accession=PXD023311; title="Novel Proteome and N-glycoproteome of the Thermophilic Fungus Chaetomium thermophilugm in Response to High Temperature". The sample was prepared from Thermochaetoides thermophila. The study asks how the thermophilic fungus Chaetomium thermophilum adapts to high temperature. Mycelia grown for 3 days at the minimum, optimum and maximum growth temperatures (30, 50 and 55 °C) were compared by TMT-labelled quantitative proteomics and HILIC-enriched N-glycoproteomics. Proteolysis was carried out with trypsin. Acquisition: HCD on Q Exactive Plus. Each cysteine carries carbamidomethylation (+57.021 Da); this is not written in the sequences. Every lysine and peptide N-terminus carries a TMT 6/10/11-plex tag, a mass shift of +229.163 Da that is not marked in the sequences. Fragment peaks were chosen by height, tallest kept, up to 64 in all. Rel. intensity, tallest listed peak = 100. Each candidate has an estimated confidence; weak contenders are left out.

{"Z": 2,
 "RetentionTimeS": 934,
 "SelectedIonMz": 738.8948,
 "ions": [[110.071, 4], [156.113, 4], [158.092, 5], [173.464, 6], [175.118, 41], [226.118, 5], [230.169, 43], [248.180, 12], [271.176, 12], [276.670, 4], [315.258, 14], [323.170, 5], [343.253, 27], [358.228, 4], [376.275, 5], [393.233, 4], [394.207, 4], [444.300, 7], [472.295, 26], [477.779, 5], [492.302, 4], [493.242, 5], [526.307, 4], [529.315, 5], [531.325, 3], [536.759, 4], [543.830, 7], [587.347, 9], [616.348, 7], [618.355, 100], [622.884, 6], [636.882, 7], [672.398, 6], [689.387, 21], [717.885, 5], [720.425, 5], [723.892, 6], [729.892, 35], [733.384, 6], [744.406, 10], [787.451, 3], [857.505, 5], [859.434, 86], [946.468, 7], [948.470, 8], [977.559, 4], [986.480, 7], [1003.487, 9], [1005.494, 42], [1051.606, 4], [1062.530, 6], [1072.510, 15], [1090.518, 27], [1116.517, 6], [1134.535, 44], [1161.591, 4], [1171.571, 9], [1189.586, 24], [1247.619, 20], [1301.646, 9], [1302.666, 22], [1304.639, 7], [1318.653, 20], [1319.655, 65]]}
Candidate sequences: {"LEGSQDSGSVLR": "99%"}
Molecular formula: C58[13C]4H106N17[15N]O23; Monoisotopic mass: 1475.7783 Da; Intensity explained: 69%; Bond coverage: 11 of 11; Stretches of unproven order: none
Fragment assignments:
m/z 158.092: y1-NH3
m/z 175.118: y1
m/z 230.169: intact tag
m/z 271.176: y2-NH3
m/z 315.258: a1
m/z 343.253: b1
m/z 444.300: a2
m/z 472.295: b2
m/z 529.315: b3
m/z 531.325: y5
m/z 616.348: b4
m/z 618.355: y6
m/z 729.892: p-H2O 2+
m/z 733.384: y7
m/z 744.406: b5
m/z 859.434: b6
m/z 946.468: b7
m/z 948.470: y9
m/z 1003.487: b8
m/z 1005.494: y10
m/z 1062.530: a9
m/z 1072.510: b9-H2O
m/z 1090.518: b9
m/z 1116.517: y11-H2O
m/z 1134.535: y11
m/z 1161.591: a10
m/z 1171.571: b10-H2O
m/z 1189.586: b10
m/z 1302.666: b11